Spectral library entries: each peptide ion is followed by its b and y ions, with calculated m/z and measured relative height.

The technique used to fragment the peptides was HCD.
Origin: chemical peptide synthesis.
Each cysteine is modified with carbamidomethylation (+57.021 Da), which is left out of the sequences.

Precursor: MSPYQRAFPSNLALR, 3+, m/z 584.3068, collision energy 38
175.12 42 y1
219.08 15 b2
288.20 6 y2
359.24 16 y3
385.73 7 y7++
472.32 12 y4
572.83 6 y10++
586.37 16 y5
636.86 24 y11++
673.40 23 y6
718.39 54 y12++
766.92 100 y13++
770.45 51 y7
810.44 33 y14++
834.39 2 b7
917.52 10 y8
988.56 13 y9

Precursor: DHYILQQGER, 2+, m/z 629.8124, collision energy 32
175.12 7 y1
253.09 100 b2
361.18 5 y3
416.16 54 b3
489.24 7 y4
529.24 11 b4
572.30 9 y9++
617.30 18 y5
642.32 3 b5
730.38 45 y6
770.38 1 b6
843.47 52 y7
1006.53 62 y8

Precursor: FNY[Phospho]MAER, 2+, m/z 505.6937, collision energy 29
175.12 29 y1
262.12 25 b2
304.16 12 y2
375.20 29 y3
432.16 12 y6++
505.15 21 b3
506.24 56 y4
749.27 100 y5
863.31 93 y6

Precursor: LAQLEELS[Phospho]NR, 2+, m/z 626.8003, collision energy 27
175.12 8 y1
185.13 39 b2
289.16 13 y2
313.19 100 b3
414.17 3 y6++
426.27 17 b4
456.16 24 y3
470.71 3 y7++
534.74 16 y8++
555.31 10 b5
570.26 11 y9++
684.36 8 b6
698.29 17 y5
797.44 3 b7
827.33 42 y6
940.41 59 y7
1068.47 8 y8
1139.51 7 y9

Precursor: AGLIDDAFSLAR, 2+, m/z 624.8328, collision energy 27
175.12 3 y1
242.15 56 b3
246.16 5 y2
355.23 9 b4
359.24 4 y3
446.27 15 y4
470.26 4 b5
504.26 6 y9++
560.80 3 y10++
585.29 2 b6
593.34 20 y5
656.33 2 b7
664.38 17 y6
779.40 25 y7
894.43 100 y8
1007.52 34 y9

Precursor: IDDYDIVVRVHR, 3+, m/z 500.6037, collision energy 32
175.12 23 y1
229.12 8 b2
284.18 1 y4++
344.15 3 b3
383.25 2 y6++
411.25 2 y3
439.79 22 y7++
497.30 11 y8++
578.83 33 y9++
636.35 57 y10++
693.86 100 y11++

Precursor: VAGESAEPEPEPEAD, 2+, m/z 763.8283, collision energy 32
134.04 14 y1
171.11 4 b2
205.08 23 y2
228.13 3 b3
334.12 5 y3
357.18 6 b4
431.18 100 y4
444.21 3 b5
515.25 9 b6
644.29 28 b7
657.27 31 y6
741.34 4 b8
870.38 25 b9
883.37 19 y8
967.44 2 b10
1012.41 2 y9
1096.48 19 b11
1322.57 3 b13

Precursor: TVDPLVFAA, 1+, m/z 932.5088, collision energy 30
201.12 21 b2
308.16 15 y3
316.15 51 b3
413.20 60 b4
526.29 79 b5
617.37 25 y6
625.36 100 b6
772.42 24 b7
843.46 20 b8

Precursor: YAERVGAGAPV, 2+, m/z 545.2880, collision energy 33
118.09 1 y1
215.14 100 y2
235.11 2 b2
438.22 1 b9++
471.26 5 y6
520.25 3 b4
676.34 1 b6
726.43 1 y8
747.38 2 b7
804.40 13 b8
855.47 5 y9
875.44 58 b9
926.51 3 y10

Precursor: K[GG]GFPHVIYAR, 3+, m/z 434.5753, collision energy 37
175.12 27 y1
246.16 6 y2
300.17 2 b2
341.18 3 b5++
379.72 38 y6++
409.22 37 y3
428.25 37 y7++
447.24 5 b3
501.78 2 y8++
522.30 100 y4
530.29 5 y9++
544.29 5 b4
621.37 93 y5
758.43 29 y6
855.48 36 y7
1059.57 6 y9

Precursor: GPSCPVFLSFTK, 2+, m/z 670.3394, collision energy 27
147.11 2 y1
155.08 13 b2
242.11 10 b3
248.16 4 y2
395.23 3 y3
402.14 19 b4
469.77 7 y8++
482.26 11 y4
549.79 13 y9++
595.34 6 y5
598.27 2 b6
641.83 10 y11++
742.41 13 y6
745.33 2 b7
841.48 6 y7
858.42 2 b8
938.53 100 y8
945.45 1 b9
1098.57 12 y9
1185.60 21 y10